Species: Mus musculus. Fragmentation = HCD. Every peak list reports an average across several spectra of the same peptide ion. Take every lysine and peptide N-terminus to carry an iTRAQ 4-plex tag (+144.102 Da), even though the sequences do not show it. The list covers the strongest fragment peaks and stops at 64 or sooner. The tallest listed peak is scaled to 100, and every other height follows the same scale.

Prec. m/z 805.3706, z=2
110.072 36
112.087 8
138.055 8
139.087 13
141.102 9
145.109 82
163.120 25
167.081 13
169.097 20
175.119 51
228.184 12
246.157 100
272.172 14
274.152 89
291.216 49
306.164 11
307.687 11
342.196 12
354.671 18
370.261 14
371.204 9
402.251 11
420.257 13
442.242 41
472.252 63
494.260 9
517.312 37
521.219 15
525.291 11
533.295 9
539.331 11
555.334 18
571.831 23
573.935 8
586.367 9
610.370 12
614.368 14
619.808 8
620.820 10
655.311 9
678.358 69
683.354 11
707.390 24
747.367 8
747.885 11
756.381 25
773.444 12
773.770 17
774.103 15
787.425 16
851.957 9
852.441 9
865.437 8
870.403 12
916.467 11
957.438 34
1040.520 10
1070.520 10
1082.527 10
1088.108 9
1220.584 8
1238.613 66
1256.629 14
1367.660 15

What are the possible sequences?
EPAISSQNS[Phospho]PEAR
Posterior probability: 0.95
Other candidates: none in contention

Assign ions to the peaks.
246.16: y(2); 274.15: b(1); 145.11: intact tag; 1238.61: y(12)-H3PO4; 472.25: y(4); 175.12: y(1); 442.24: b(3); 957.44: y(9)-H3PO4; 756.38: p-H3PO4^2; 870.40: y(8)-H3PO4; 1070.52: y(10)-H3PO4; 1040.52: b(9)-H3PO4; 371.20: b(2); 655.31: y(6)-H3PO4; 619.81: y(12)-H3PO4^2; 112.09: R-NH3 immonium

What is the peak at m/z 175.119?
The annotation at m/z 175.119 is y(1), which stands for the last residue (R), charge 1+.

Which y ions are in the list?
y1, y2 and y4.

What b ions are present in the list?
b1, b2 and b3.